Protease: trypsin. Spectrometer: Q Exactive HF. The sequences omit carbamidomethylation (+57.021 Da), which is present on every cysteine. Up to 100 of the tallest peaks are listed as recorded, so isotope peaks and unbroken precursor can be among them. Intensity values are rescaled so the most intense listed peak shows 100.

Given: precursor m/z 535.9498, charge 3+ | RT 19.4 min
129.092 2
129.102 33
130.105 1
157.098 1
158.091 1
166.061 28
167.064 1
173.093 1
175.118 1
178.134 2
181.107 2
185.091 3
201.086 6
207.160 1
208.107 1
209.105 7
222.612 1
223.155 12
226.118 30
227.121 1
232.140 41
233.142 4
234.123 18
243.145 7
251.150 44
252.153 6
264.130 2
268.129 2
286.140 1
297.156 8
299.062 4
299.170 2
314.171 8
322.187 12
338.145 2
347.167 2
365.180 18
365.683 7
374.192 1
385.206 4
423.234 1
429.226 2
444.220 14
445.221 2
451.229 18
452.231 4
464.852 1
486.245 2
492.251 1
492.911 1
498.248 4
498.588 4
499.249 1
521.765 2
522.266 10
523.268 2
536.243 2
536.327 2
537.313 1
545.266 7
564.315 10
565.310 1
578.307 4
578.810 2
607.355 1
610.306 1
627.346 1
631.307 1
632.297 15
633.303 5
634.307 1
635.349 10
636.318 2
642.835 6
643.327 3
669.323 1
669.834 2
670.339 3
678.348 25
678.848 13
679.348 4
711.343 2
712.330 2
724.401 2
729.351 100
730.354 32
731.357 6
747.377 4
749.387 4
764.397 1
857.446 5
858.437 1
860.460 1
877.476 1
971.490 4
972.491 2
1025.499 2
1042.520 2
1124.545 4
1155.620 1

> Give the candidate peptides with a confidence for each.
IHAEIANKPSTPDGR
Estimated probability: 99%
Lower-ranked matches: none

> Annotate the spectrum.
internal PS-CO 157.098 | y1-NH3 158.091 | internal AE-CO 173.093 | y1 175.118 | internal PS 185.091 | internal AE 201.086 | y4++ 222.612 | a2 223.155 | b4++ 226.118 | y2 232.140 | y2 iso1 233.142 | internal NK 243.145 | b2 251.150 | b2 iso1 252.153 | y5-H2O++ 264.130 | internal PST-H2O 268.129 | internal PST 286.140 | internal IAN 299.170 | internal AEI 314.171 | b3 322.187 | internal HAE 338.145 | y3 347.167 | y7++ 365.180 | y7++ iso1 365.683 | internal AEIA 385.206 | a4 423.234 | y8++ 429.226 | y4 444.220 | y4 iso1 445.221 | b4 451.229 | b4 iso1 452.231 | y9++ 486.245 | y10++ 521.765 | y5 545.266 | b5 564.315 | y11++ 578.307 | y11++ iso1 578.810 | a6 607.355 | y6 632.297 | y6 iso1 633.303 | y6 iso2 634.307 | b6 635.349 | y12++ 642.835 | y13-NH3++ 669.834 | y13-NH3++ iso1 670.339 | y13++ 678.348 | y13++ iso1 678.848 | y13++ iso2 679.348 | y7-H2O 711.343 | y7-NH3 712.330 | y7 729.351 | y7 iso1 730.354 | y7 iso2 731.357 | b7 749.387 | y8 857.446 | b8-NH3 860.460 | y9 971.490 | y9 iso1 972.491 | y10-NH3 1025.499 | y10 1042.520 | y11 1155.620

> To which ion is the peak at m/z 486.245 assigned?
The signal at m/z 486.245 is annotated y9++: the last 9 residues (NKPSTPDGR), charge 2+.

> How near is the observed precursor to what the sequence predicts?
theoretical_mz=535.9496; error=+0.3 ppm.

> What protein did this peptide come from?
Apolipophorins (100120378, A0A7M7G5E8), residues 1955 to 1969.